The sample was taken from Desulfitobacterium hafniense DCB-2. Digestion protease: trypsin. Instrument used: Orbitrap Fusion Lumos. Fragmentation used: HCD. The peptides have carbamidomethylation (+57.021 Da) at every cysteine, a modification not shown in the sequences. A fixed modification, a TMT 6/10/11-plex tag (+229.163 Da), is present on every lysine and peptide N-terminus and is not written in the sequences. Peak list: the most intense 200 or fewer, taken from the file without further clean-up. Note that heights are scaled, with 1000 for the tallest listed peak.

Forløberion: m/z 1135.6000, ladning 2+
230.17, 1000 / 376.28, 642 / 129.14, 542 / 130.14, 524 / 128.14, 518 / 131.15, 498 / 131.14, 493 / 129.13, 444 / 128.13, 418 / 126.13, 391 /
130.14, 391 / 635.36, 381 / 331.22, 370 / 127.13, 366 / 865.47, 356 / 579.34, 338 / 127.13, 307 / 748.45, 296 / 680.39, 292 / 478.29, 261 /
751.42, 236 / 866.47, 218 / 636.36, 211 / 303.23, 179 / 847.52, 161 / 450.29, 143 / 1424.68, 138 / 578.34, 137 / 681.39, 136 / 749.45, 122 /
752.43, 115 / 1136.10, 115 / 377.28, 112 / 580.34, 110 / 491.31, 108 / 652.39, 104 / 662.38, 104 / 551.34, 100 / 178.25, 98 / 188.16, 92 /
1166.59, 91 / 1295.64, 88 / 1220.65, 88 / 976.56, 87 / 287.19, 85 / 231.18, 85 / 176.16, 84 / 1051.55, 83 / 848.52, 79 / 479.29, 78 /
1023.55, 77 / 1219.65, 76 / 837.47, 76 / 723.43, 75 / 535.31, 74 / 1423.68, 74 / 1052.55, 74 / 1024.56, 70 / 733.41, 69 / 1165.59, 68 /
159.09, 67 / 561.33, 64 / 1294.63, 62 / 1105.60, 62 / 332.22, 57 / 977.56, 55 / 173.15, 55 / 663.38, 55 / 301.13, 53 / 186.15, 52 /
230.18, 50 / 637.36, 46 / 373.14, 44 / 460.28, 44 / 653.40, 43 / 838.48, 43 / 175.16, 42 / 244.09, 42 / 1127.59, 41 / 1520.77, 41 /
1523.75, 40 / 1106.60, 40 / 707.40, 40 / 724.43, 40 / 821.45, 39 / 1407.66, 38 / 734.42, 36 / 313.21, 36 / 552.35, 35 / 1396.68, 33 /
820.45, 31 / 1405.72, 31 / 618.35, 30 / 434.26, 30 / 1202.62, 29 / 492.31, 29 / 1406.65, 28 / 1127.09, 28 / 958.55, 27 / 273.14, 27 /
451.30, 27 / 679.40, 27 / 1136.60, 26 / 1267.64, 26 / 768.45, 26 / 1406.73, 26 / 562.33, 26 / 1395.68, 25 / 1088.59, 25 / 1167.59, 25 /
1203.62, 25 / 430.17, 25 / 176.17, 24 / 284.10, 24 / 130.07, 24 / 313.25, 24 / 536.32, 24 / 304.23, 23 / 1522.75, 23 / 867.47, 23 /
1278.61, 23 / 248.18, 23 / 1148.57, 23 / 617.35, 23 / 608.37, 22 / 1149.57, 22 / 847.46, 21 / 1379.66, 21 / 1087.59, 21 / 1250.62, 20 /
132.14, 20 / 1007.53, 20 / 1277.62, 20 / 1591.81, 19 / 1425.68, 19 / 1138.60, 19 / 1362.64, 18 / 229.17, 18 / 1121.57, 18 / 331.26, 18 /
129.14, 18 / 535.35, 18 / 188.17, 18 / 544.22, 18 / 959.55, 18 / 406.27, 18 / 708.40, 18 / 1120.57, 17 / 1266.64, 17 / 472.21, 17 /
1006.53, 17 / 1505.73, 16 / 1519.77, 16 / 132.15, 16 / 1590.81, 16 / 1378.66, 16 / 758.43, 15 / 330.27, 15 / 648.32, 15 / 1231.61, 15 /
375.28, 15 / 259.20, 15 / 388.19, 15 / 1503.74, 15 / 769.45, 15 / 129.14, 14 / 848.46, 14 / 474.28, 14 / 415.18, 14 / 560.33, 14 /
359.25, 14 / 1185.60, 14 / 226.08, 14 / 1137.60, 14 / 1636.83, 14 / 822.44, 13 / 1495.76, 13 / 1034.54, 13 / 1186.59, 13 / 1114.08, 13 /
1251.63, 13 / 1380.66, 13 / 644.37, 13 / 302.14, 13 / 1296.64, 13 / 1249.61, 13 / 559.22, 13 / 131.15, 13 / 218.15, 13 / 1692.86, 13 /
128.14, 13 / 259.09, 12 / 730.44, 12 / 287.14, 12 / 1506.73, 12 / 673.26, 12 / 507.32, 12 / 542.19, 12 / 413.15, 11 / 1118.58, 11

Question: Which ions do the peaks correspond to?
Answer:
tag reporter 126.13
tag reporter 127.13
tag reporter 127.13
tag reporter 128.13
tag reporter 128.14
tag reporter 128.14
tag reporter 129.13
tag reporter 129.14
tag reporter 129.14
tag reporter 129.14
tag reporter 130.14
tag reporter 130.14
tag reporter 131.14
tag reporter 131.15
tag reporter 131.15
tag reporter isotope 132.14
tag reporter isotope 132.15
imm W 159.09
int NE-H2O 226.08
whole tag 230.17
whole tag isotope 231.18
int NE 244.09
int EE 259.09
int NW-CO 273.14
int TAN 287.14
int NW 301.13
int NW isotope 302.14
a1 303.23
a1 isotope 304.23
b1 331.22
b1 isotope 332.22
y1-NH3 359.25
int NEE 373.14
y1 376.28
y1 isotope 377.28
int TTAN 388.19
int NWN 415.18
int WNE 430.17
a2 450.29
a2 isotope 451.30
b2-H2O 460.28
int NEEV 472.21
y2-NH3 474.28
b2 478.29
b2 isotope 479.29
y2 491.31
y2 isotope 492.31
int NWNE 544.22
a3 551.34
a3 isotope 552.35
int WNEE 559.22
y3-H2O 560.33
b3-H2O 561.33
b3-H2O isotope 562.33
y3 578.34
b3 579.34
b3 isotope 580.34
y4-H2O 617.35
y4 635.36
y4 isotope 636.36
y4 2nd isotope 637.36
a4 652.39
a4 isotope 653.40
b4-H2O 662.38
b4-H2O isotope 663.38
b4 680.39
b4 isotope 681.39
a5 723.43
a5 isotope 724.43
y5-H2O 730.44
b5-H2O 733.41
b5-H2O isotope 734.42
y5 748.45
y5 isotope 749.45
b5 751.42
b5 isotope 752.43
a6 837.47
a6 isotope 838.48
b6-H2O 847.46
y6 847.52
b6-H2O isotope 848.46
y6 isotope 848.52
b6 865.47
b6 isotope 866.47
b6 2nd isotope 867.47
y7-H2O 958.55
y7-H2O isotope 959.55
y7 976.56
y7 isotope 977.56
a7 1023.55
a7 isotope 1024.56
b7 1051.55
b7 isotope 1052.55
y8-H2O 1087.59
y8-H2O isotope 1088.59
y8 1105.60
y8 isotope 1106.60
precursor-NH3++ 1127.09
precursor-NH3++ isotope 1127.59
a8 1137.60
a8 isotope 1138.60
b8-NH3 1148.57
b8-NH3 isotope 1149.57
b8 1165.59
b8 isotope 1166.59
b8 2nd isotope 1167.59
y9-NH3 1202.62
y9-NH3 isotope 1203.62
y9 1219.65
y9 isotope 1220.65
a9 1266.64
a9 isotope 1267.64
b9-NH3 1277.62
b9-NH3 isotope 1278.61
b9 1294.63
b9 isotope 1295.64
b9 2nd isotope 1296.64
a10 1395.68
a10 isotope 1396.68
y10 1405.72
b10-NH3 1406.65
y10 isotope 1406.73
b10-NH3 isotope 1407.66
b10 1423.68
b11-NH3 1505.73
b11-NH3 isotope 1506.73
y11 1519.77
b11 1522.75
b11 isotope 1523.75
y12 1590.81
y12 isotope 1591.81
b13 1692.86

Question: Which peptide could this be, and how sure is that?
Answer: TFTTANWNEEVLGSDK
Confidence: high

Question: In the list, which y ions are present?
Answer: y1, y2, y3, y4, y5, y6, y7, y8, y9, y10, y11 and y12.

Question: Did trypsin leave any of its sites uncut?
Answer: None present.

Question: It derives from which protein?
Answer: Thioredoxin (Dhaf_3584, B8FQR4), residues 8 to 23.